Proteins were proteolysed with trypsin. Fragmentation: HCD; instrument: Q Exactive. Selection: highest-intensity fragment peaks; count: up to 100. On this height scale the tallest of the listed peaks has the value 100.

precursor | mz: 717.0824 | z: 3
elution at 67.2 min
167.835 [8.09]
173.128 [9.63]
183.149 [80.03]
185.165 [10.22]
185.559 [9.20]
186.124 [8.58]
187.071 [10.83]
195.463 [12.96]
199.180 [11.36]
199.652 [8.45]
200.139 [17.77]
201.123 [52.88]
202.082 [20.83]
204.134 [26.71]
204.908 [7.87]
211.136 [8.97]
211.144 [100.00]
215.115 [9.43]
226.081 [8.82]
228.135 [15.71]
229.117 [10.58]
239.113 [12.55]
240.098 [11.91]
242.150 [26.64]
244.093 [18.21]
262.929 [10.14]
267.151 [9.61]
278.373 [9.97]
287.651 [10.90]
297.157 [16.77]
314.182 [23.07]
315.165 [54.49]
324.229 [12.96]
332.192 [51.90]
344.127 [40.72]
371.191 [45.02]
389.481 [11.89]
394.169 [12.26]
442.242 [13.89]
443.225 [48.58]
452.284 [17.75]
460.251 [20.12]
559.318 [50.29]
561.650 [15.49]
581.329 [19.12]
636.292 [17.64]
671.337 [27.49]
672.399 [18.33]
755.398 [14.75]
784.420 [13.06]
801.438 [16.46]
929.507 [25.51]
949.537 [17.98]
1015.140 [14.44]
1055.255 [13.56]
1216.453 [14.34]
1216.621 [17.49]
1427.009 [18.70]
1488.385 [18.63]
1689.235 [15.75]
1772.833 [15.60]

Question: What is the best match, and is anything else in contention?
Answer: {"ISNIQDILPLLQEIVQQGK": "very high, 99%"}

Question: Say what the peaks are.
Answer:
a2: 173.128
y2-H2O: 186.124
b2: 201.123
y2: 204.134
b3-H2O: 297.157
y3-H2O: 314.182
b3: 315.165
internal ILP: 324.229
y3: 332.192
internal LQE: 371.191
y4-H2O: 442.242
y4-NH3: 443.225
internal PLLQ: 452.284
y4: 460.251
y5: 559.318
internal PLLQE: 581.329
b6: 671.337
y6: 672.399
b7: 784.420
y7: 801.438
y8: 929.507

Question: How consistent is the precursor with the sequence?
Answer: Calculated m/z: 717.0791; error: +4.6 ppm.

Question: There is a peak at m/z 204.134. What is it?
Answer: m/z 204.134: y2, the last 2 residues (GK), charge 1+.

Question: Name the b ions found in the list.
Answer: b2, b3, b6 and b7.

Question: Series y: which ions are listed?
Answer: y2, y3, y4, y5, y6, y7 and y8.